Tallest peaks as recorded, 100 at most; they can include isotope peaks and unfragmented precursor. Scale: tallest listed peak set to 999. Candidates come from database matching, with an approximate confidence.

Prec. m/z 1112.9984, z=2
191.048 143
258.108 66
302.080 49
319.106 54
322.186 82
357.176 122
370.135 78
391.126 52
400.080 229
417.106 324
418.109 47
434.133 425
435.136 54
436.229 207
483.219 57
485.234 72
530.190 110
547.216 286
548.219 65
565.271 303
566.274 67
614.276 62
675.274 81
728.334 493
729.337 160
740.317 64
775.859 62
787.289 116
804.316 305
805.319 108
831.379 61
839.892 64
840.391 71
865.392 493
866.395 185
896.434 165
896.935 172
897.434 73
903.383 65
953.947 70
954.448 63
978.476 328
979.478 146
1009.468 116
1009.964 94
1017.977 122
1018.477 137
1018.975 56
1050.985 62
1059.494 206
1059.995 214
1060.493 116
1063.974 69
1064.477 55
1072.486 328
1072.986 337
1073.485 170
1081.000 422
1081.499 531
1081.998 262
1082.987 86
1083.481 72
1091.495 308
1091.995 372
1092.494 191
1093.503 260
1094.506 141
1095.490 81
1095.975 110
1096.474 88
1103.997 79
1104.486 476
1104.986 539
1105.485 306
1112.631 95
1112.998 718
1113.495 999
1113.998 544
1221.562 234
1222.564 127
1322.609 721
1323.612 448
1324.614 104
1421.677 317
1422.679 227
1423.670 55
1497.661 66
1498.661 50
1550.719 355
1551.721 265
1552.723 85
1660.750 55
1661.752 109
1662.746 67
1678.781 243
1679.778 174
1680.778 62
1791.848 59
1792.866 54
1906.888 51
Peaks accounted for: 322.186: y2 +FR | 436.229: y3 +N | 565.271: y4 +E | 728.334: y5 +Y | 865.392: y6 +H | 978.476: y7 +L | 1093.503: y8 +D | 1221.562: y9 +Q | 1322.609: y10 +T | 1421.677: y11 +V | 1550.719: y12 +E | 775.859: y12²⁺ | 1678.781: y13 +Q | 839.892: y13²⁺ | 1791.848: y14 +L | 896.434: y14²⁺ | 1906.888: y15 +D | 953.947: y15²⁺ | 1017.977: y16²⁺ +Q | 191.048: b1 +[Carbamyl]-M[Oxidation] | 319.106: b2 +Q | 434.133: b3 +D | 547.216: b4 +L | 675.274: b5 +Q | 804.316: b6 +E | 903.383: b7 +V | 1497.661: b12 | 1661.752: y13-NH3 | 831.379: y13-NH3²⁺ | 1009.468: y16-NH3²⁺ | 302.080: b2-NH3 | 370.135: b3-CH4SO | 417.106: b3-NH3 | 483.219: b4-CH4SO | 530.190: b4-NH3 | 740.317: b6-CH4SO | 787.289: b6-NH3 | 1081.000: precursor-CH4SO²⁺ | 1103.997: precursor-H2O²⁺ | 1104.486: precursor-NH3²⁺ | 1112.998: precursor²⁺ | 258.108: QE internal | 357.176: QDL internal | 485.234: QDLQ internal | 418.109: b3-NH3 iso1 | 435.136: b3 iso1 | 548.219: b4 iso1 | 566.274: y4 iso1 | 729.337: y5 iso1 | 805.319: b6 iso1 | 840.391: y13²⁺ iso1 | 866.395: y6 iso1 | 896.935: y14²⁺ iso1 | 897.434: y14²⁺ iso2 | 954.448: y15²⁺ iso1 | 979.478: y7 iso1 | 1009.964: y16-NH3²⁺ iso1 | 1018.477: y16²⁺ iso1 | 1018.975: y16²⁺ iso2 | 1081.499: precursor-CH4SO²⁺ iso1 | 1081.998: precursor-CH4SO²⁺ iso2 | 1094.506: y8 iso1 | 1104.986: precursor-NH3²⁺ iso1 | 1105.485: precursor-NH3²⁺ iso2 | 1113.495: precursor²⁺ iso1 | 1113.998: precursor²⁺ iso2 | 1222.564: y9 iso1 | 1323.612: y10 iso1 | 1324.614: y10 iso2 | 1422.679: y11 iso1 | 1423.670: y11 iso2 | 1498.661: b12 iso1 | 1551.721: y12 iso1 | 1552.723: y12 iso2 | 1662.746: y13-NH3 iso1 | 1679.778: y13 iso1 | 1680.778: y13 iso2 | 1792.866: y14 iso1
Top candidate: [Carbamyl]-M[Oxidation]QDLQEVTQDLHYENFR
Confidence: 0.99
Mods: carbamylation on the N-terminus and oxidation on M1
Elemental formula: C94H141N27O34S
Calculated monoisotopic mass: 2223.9855 Da
Precursor mass error: -1.5 ppm
Protein: Septin-2 (SEPTIN2, Q15019)
Protein positions: 284-300

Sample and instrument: Species: Homo sapiens. The sample: strain: BT-474; material: cultured breast cancer cells; extract: full proteome, hydrophilic strong anion exchange fractionation; fraction: 23. Fragmentation mode: HCD.